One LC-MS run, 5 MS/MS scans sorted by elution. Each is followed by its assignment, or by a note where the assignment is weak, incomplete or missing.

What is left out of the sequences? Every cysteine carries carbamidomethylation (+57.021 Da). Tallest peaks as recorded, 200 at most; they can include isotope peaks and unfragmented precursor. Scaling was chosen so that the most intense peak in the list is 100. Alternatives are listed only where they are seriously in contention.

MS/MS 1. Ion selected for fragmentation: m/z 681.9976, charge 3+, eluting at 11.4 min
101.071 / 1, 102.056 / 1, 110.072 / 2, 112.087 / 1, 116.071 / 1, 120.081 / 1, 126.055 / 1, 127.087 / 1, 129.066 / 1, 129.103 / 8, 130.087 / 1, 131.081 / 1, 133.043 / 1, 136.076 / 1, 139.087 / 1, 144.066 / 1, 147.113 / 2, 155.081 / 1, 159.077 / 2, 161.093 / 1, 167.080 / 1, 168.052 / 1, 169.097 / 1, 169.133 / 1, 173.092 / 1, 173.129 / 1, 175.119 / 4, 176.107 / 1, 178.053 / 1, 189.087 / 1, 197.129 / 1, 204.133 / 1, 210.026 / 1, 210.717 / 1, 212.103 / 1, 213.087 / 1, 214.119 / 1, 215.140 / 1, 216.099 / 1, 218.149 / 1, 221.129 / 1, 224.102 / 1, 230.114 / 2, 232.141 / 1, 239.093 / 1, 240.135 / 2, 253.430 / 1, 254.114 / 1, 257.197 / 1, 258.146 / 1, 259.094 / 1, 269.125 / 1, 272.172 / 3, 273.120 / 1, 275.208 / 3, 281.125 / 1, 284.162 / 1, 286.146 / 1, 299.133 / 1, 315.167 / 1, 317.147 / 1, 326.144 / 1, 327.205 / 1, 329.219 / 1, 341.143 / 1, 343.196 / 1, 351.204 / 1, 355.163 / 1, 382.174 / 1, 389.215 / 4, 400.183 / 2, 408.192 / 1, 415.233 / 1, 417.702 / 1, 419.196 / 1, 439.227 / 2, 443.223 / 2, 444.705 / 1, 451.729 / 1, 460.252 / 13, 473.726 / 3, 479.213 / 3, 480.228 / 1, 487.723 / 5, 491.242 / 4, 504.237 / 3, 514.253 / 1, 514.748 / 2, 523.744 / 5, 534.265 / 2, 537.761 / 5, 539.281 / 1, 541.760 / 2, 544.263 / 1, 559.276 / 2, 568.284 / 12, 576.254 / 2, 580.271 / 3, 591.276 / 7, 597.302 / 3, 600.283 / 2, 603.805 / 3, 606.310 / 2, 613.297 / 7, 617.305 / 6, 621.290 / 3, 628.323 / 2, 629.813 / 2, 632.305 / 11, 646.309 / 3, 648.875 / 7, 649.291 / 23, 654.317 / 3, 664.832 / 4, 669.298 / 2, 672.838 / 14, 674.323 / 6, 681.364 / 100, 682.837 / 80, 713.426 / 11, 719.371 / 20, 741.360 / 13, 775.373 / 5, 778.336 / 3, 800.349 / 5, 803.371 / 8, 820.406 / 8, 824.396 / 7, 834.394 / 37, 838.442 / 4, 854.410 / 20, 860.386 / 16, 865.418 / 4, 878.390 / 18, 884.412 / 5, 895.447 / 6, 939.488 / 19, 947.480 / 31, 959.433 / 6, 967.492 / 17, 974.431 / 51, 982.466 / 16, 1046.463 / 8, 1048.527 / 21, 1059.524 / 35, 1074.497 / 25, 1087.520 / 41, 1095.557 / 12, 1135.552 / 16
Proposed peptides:
1. EKGPNCVVLSAM(+15.99)GSHPTSR with an M+1 precursor, highly likely, 85%
Backbone bonds with an ion: 11 of 18
Annotated peaks:
- y1 +R, 175.119
- y4 +PTS, 460.252
- y5 +H, 597.302
- y7 +GS, 741.360
- y8++ +M(+15.99), 444.705
- y9 +A, 959.433
- y9++, 480.228
- y10 +S, 1046.463
- y10++, 523.744
- y11++ +L, 580.271
- y12++ +V, 629.813
- b2 +EK, 258.146
- b3 +G, 315.167
- y4-NH3, 443.223
- y8-CH4SO, 824.396
- y10-CH4SO, 982.466
- y11-CH4SO, 1095.557
- y12-NH3++, 621.290
- y17-H2O++, 884.412
- b2-H2O, 240.135
- b10-NH3++, 534.265
- a1, 102.056
- imm. H, 110.072
- imm. R-NH3, 112.087
- imm. C(cam), 133.043

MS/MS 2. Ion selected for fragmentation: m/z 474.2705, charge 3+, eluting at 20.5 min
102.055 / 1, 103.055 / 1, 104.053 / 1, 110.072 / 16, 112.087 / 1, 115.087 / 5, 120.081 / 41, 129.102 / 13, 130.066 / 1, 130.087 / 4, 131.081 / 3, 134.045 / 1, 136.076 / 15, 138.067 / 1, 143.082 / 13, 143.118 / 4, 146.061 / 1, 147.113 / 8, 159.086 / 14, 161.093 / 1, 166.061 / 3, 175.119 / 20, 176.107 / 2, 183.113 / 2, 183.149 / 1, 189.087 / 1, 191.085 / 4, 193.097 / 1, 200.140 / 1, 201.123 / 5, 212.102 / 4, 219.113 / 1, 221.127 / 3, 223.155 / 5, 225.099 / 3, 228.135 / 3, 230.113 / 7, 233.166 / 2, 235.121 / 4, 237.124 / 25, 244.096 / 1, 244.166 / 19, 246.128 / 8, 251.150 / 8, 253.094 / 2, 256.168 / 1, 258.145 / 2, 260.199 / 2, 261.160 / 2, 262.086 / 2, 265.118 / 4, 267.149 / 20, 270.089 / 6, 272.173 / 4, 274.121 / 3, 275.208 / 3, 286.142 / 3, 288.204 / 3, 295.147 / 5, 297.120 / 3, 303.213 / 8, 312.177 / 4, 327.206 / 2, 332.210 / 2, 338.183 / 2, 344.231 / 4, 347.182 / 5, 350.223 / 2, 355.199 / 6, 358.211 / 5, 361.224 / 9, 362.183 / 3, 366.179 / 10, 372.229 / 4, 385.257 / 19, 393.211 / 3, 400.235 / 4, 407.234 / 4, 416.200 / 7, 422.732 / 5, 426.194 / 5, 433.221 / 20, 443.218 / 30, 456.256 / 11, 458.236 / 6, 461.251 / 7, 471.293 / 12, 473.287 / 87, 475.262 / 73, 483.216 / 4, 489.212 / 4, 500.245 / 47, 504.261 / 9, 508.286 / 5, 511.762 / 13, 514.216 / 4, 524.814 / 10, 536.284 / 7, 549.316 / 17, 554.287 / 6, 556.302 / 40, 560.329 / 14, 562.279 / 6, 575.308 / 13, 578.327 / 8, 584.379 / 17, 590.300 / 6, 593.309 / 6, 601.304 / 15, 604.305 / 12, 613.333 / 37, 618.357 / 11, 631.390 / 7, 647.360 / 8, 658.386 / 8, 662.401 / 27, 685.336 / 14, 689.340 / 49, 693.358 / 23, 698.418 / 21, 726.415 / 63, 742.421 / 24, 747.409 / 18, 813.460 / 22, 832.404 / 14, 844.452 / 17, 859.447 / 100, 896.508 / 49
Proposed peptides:
1. AASAAVDLHIVQPK with an M+1 precursor, highly likely, 90%
Backbone bonds with an ion: 10 of 13
Annotated peaks:
- y1 +K, 147.113
- y2 +P, 244.166
- y3 +Q, 372.229
- y4 +V, 471.293
- y5 +I, 584.379
- y6++ +H, 361.224
- y9++ +VDL, 524.814
- y10++ +A, 560.329
- b2 +AA, 143.082
- b3 +S, 230.113
- y1-H2O, 129.102
- y1-NH3, 130.087
- y3-NH3, 355.199
- b3-H2O, 212.102
- a2, 115.087
- imm. H, 110.072

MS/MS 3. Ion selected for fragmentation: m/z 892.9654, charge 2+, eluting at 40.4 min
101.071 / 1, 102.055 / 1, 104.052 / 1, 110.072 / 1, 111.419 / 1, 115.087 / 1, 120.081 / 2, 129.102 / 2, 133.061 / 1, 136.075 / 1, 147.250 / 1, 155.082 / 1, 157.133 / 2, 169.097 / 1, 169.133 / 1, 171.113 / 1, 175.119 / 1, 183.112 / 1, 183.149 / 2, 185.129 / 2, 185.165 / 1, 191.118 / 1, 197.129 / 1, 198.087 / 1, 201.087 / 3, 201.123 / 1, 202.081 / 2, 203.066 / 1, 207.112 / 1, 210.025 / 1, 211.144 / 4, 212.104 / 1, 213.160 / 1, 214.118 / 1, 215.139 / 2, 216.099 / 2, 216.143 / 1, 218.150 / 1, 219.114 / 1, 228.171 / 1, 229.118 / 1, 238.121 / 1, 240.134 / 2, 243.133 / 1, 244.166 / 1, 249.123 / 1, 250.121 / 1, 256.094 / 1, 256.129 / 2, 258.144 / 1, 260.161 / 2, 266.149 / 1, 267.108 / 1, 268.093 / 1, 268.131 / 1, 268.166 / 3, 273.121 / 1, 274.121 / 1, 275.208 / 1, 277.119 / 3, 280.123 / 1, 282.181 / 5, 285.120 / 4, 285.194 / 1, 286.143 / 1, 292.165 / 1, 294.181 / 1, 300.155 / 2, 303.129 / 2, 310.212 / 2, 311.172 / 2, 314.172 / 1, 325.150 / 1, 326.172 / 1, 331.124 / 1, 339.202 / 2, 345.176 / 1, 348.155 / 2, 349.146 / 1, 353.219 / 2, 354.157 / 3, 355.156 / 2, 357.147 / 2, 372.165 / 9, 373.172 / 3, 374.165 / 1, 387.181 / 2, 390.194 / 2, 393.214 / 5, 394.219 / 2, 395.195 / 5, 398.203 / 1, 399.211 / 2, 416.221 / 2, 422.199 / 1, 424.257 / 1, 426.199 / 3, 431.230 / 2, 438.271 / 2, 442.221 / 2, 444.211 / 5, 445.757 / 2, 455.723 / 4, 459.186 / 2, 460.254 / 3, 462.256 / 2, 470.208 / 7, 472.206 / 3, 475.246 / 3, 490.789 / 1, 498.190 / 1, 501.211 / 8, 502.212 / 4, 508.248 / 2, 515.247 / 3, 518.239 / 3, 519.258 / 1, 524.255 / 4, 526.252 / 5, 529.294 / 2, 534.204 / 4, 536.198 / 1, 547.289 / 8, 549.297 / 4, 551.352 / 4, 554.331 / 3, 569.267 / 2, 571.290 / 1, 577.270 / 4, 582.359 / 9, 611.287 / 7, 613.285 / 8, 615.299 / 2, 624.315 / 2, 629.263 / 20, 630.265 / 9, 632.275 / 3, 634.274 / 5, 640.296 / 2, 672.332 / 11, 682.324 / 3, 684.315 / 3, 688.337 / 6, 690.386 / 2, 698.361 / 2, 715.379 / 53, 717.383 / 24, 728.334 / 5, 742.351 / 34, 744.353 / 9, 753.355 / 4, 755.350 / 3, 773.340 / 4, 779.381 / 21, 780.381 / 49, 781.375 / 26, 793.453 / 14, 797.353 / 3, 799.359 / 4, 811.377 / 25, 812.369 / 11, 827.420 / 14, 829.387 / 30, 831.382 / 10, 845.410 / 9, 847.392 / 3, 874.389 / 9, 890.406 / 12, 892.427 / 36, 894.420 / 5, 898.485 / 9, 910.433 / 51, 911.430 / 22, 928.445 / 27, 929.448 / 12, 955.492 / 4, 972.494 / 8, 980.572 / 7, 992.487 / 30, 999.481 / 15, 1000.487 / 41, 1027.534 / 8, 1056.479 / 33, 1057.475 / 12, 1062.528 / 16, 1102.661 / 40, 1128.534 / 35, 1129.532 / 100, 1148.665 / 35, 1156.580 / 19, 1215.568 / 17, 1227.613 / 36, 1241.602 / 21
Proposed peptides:
1. ALDSGLAEEAFEIYKK with an M+1 precursor, about even, 60%
Annotated peaks:
- y2 +KK, 275.208
- y3 +Y, 438.271
- y4 +I, 551.352
- y7 +AFE, 898.485
- y8 +E, 1027.534
- y9 +E, 1156.580
- y10 +A, 1227.613
- b2 +AL, 185.129
- b3 +D, 300.155
- b4 +S, 387.181
- b5 +G, 444.211
- y1-H2O, 129.102
- b5-H2O, 426.199
- b12-H2O, 1215.568
- a2, 157.133
- imm. E, 102.055
- imm. F, 120.081
- imm. Y, 136.075

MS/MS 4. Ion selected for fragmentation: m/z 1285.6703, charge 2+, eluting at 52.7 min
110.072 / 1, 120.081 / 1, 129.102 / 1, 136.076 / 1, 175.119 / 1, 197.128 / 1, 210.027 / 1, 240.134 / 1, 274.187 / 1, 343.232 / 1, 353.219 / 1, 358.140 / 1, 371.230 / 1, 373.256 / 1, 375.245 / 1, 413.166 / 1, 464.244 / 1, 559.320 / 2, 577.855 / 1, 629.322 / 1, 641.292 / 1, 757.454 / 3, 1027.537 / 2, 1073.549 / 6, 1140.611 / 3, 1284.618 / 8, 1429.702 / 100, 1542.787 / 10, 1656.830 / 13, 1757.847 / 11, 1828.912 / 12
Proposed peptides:
1. LGSIIQEATNIPCVSNDVVGEVVR with an M+1 precursor, highly likely, 90%
Backbone bonds with an ion: 11 of 23
Annotated peaks:
- y1 +R, 175.119
- y2 +V, 274.187
- y3 +V, 373.256
- y5 +GE, 559.320
- y7 +VV, 757.454
- y10 +SND, 1073.549
- y13 +PCV, 1429.702
- y14 +I, 1542.787
- y15 +N, 1656.830
- y17 +AT, 1828.912
- b4, 371.230
- b10, 1027.537
- b11 +I, 1140.611
- b3-H2O, 240.134
- b4-H2O, 353.219
- a4, 343.232

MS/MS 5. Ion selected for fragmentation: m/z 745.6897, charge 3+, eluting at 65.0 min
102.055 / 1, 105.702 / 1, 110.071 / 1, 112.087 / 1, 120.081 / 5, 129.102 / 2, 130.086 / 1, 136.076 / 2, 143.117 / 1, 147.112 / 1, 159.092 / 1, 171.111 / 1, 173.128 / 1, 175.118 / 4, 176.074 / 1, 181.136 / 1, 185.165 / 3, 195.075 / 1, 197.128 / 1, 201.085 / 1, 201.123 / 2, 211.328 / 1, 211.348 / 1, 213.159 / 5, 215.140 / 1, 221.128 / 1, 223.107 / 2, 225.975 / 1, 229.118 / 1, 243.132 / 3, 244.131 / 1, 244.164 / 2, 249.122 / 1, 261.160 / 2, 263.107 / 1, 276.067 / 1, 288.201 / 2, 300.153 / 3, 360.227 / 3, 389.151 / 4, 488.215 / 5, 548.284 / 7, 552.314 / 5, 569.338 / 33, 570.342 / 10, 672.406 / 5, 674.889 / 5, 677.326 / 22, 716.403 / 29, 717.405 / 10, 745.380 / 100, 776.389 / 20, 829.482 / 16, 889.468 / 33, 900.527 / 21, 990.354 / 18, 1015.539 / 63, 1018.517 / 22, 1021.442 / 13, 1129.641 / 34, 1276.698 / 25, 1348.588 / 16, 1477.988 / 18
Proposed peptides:
1. CDIVEDEEILEIVEMEIR with an M+1 precursor, almost certain, 99%
Backbone bonds with an ion: 10 of 17
Annotated peaks:
- y1 +R, 175.118
- y2 +I, 288.201
- y4 +ME, 548.284
- y5 +E, 677.326
- y6 +V, 776.389
- y7 +I, 889.468
- y8 +E, 1018.517
- b2 +CD, 276.067
- b3 +I, 389.151
- b4 +V, 488.215
- imm. E, 102.055
- imm. R-NH3, 112.087

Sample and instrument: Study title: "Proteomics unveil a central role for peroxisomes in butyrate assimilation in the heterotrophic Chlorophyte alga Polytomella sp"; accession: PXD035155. The sample derives from Polytomella sp. SAG 198.80. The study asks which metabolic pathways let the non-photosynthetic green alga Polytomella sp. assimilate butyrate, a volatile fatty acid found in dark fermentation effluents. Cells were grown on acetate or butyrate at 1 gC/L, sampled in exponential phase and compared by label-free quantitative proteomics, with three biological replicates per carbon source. Conditions of this sample: strain: SAG 198.80; material: cells; medium: HBP medium with butyrate (1 gC/L); time: exponential growth phase. Digestion protease: trypsin. MS used: Q Exactive HF.